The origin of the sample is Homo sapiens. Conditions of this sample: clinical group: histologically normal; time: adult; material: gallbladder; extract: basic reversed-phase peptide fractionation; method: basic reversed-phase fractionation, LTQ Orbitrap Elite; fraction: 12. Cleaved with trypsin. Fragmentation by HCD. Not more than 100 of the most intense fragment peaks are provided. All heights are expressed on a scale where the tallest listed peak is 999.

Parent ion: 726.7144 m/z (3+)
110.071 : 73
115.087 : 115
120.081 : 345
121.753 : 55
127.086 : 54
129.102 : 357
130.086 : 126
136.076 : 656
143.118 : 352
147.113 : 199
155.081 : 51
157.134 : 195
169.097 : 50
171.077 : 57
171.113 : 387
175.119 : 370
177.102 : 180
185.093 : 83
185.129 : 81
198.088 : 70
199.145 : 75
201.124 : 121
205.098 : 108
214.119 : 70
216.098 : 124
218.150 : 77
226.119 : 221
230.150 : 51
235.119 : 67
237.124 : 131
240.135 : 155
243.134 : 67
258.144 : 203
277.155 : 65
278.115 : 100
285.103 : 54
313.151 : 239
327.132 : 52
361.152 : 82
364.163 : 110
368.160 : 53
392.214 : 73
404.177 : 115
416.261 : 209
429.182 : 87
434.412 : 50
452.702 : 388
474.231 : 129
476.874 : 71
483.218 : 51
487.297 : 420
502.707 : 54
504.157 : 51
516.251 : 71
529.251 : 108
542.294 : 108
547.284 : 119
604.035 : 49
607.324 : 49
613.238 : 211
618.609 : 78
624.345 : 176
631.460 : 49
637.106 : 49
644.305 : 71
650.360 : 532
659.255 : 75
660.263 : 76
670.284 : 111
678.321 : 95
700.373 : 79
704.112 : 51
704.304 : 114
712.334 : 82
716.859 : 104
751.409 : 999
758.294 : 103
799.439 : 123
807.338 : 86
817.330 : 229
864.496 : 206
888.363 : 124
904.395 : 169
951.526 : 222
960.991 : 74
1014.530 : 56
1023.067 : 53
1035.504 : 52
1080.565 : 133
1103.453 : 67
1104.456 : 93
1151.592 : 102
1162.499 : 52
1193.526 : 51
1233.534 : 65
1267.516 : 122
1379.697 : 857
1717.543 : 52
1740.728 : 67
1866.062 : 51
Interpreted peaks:
136.08 → Y immonium
143.12 → a2
171.11 → b2
175.12 → y1
185.09 → int. SP
198.09 → int. QS-H2O
201.12 → int. SI
216.10 → int. QS
226.12 → int. PQ
230.15 → a3
240.14 → b3-H2O
258.14 → b3
313.15 → int. SPQ
416.26 → y4
429.18 → int. PMAE
487.30 → y5
542.29 → int. PQSTK
650.36 → y6
751.41 → y7
864.50 → y8
951.53 → y9
960.99 → y18++
1080.57 → y10
1379.70 → y13
Putative IDs:
1. AVSPQSTKPMAESITYAAVAR: very strong, 99%
Modified residues: none
Calculated monoisotopic mass: 2177.1151 Da
Explained intensity: 48%
Backbone bonds with an ion: 11 of 20
Organism: Homo sapiens
Observed mass: 2177.121 Da
Order taken from the database: A1-V2, P4-K8, P9-A11, A18-A20